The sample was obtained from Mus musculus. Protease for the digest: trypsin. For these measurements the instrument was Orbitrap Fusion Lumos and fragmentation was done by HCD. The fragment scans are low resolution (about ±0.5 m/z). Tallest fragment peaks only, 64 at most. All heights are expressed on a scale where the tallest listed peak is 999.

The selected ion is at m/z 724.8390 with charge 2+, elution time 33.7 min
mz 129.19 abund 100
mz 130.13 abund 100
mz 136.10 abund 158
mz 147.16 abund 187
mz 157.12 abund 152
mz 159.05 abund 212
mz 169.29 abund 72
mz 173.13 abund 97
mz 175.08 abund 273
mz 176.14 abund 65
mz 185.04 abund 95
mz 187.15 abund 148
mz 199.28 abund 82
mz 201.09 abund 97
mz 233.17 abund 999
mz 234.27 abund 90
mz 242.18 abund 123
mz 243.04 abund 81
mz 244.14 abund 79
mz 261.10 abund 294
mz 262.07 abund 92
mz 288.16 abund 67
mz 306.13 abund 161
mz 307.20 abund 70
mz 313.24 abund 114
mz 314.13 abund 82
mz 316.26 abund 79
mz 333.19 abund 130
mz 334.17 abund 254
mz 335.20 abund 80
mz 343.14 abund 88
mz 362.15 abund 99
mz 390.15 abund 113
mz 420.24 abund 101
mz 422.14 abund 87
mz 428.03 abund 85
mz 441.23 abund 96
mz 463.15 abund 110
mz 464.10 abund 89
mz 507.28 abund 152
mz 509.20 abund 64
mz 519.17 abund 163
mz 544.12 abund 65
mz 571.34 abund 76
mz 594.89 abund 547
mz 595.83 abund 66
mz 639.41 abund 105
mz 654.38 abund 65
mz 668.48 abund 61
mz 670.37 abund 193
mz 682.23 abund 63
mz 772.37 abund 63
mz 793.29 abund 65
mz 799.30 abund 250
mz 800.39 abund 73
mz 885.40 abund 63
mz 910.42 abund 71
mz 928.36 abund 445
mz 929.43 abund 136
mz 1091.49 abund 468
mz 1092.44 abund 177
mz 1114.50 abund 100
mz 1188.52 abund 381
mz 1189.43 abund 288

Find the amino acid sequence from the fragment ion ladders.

Precursor at m/z 724.8390 and 2+, hence neutral mass 1447.663 Da.

y ions, from the C-terminus, starting at water plus a proton (19.018):
y1 147.16: +128.14 = K/Q
y2 333.19: +186.03 = W
y3 420.24: +87.05 = S
y4 507.28: +87.04 = S
y5 670.37: +163.09 = Y
y6 799.30: +128.93 = E
y7 928.36: +129.06 = E
y8 1091.49: +163.13 = Y
y9 1188.52: +97.03 = P
Delta (MH+ - last y): 260.15 = a gap, perhaps E + M, or F + L/I, or L/I + M(+15.99), or P + Y

Together the steps give [260.15 Da]PYEEYSSW(K/Q), with each open stretch written as its mass.

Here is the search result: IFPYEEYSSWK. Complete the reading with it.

- IF: calculated 260.152, observed 260.15
Peptide mass: 1447.666 Da (calculated).

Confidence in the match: secure
Fragment assignments: 129.19 -> y1-H2O | 136.10 -> Imm-Y | 147.16 -> y1 | 159.05 -> Imm-W | 233.17 -> a2 | 261.10 -> b2 | 316.26 -> y2-NH3 | 333.19 -> y2 | 420.24 -> y3 | 507.28 -> y4 | 594.89 -> y9++ | 668.48 -> y10++ | 670.37 -> y5 | 799.30 -> y6 | 800.39 -> y6 iso1 | 910.42 -> y7-H2O | 928.36 -> y7 | 929.43 -> y7 iso1 | 1091.49 -> y8 | 1092.44 -> y8 iso1 | 1188.52 -> y9 | 1189.43 -> y9 iso1